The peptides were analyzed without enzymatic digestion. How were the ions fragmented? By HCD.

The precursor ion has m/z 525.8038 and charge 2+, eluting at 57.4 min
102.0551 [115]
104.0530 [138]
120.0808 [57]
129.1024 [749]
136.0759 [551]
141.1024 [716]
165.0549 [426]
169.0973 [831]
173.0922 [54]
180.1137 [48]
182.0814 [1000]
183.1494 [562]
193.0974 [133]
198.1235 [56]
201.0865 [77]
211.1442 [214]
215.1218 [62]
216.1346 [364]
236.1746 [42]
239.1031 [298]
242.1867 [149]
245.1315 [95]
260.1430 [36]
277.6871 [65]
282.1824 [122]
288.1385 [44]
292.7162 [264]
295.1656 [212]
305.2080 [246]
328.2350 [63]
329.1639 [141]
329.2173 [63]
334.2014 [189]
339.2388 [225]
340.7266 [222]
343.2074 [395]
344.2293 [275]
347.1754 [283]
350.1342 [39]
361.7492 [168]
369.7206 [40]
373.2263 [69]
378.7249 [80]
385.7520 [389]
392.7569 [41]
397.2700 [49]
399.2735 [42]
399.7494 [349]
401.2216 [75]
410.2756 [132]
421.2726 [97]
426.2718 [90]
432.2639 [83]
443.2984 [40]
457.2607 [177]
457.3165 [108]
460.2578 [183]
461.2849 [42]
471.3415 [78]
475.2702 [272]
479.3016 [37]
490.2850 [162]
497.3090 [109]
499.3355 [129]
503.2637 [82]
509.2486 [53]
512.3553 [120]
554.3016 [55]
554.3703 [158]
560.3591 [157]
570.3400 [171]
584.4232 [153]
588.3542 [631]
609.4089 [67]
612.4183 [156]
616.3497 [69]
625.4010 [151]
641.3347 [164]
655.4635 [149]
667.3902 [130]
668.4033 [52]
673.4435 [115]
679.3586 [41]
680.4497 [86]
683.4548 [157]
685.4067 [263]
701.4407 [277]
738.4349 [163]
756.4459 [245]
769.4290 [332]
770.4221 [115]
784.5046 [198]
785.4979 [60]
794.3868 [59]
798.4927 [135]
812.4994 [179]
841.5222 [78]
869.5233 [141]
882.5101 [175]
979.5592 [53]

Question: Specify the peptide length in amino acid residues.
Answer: The peptide is 9 residues long.

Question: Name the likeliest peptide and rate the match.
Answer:
#1 APLKSKMIY [near certain, 99%]

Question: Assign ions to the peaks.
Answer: 104.0530 imm M, 136.0759 imm Y, 141.1024 a(2), 169.0973 b(2), 182.0814 y(1), 282.1824 b(3), 295.1656 y(2), 329.1639 int(SKM-H2O), 329.2173 int(LKS), 339.2388 int(PLK), 344.2293 int(KSK), 347.1754 int(SKM), 369.7206 b(7)-H2O^2+, 373.2263 int(KMI), 378.7249 b(7)^2+, 410.2756 b(4), 426.2718 int(PLKS), 457.3165 int(LKSK), 460.2578 int(SKMI), 475.2702 int(KSKM), 479.3016 b(5)-H2O, 490.2850 y(8)^2+, 497.3090 b(5), 554.3016 y(4), 554.3703 int(PLKSK), 625.4010 b(6), 641.3347 y(5), 685.4067 int(PLKSKM), 738.4349 b(7)-H2O, 756.4459 b(7), 769.4290 y(6), 869.5233 b(8), 882.5101 y(7), 979.5592 y(8)

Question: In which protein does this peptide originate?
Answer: Cofilin-1 (CFL1, P23528), residues 109 to 117 (shared; other genes: 2).